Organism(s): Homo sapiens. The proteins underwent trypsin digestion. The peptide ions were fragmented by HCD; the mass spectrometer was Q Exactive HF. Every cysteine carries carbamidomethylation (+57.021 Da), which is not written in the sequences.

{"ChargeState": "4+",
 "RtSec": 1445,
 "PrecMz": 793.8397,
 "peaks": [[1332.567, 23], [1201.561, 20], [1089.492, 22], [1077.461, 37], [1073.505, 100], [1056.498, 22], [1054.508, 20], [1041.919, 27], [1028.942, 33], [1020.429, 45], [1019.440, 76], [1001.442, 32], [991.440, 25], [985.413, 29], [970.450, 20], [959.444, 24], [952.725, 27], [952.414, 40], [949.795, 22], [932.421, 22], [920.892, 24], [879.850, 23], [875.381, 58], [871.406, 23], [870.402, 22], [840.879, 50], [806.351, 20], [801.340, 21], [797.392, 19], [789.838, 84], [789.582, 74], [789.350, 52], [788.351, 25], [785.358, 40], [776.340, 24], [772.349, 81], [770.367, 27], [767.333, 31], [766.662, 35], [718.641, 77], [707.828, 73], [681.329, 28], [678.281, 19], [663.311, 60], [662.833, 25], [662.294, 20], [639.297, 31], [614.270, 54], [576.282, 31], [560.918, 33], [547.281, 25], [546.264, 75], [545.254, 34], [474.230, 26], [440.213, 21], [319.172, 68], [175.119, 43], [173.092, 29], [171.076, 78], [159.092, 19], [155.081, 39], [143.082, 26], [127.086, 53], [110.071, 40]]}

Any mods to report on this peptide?
No, none to report.

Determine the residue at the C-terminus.
R, that is, arginine.

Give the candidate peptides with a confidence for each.
AQRFCPDGSPSECHEHADCVLERDGSR - 0.99

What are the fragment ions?
1073.505 y9-H2O, 789.838 parent-NH3++++ M+1, 772.349 y13++, 718.641 y18+++, 1019.440 b9, 546.264 y9++, 789.582 parent-NH3++++, 707.828 y12++, 319.172 y3, 663.311 b5, 875.381 b7, 614.270 y15+++, 840.879 y14++, 1020.429 y17-NH3++, 175.119 y1, 110.071 H immonium, 1077.461 y18++, 766.662 y20+++, 1028.942 y17++, 560.918 y14+++, 639.297 y11++, 985.413 y16++, 991.440 a9, 920.892 y15++, 1332.567 b12, 879.850 b15++

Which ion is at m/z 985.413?
Identity of m/z 985.413: y16++ - the last 16 residues (ECHEHADCVLERDGSR), charge 2+.

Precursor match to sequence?
The deviation from the calculated m/z of 793.8399 is -0.3 ppm.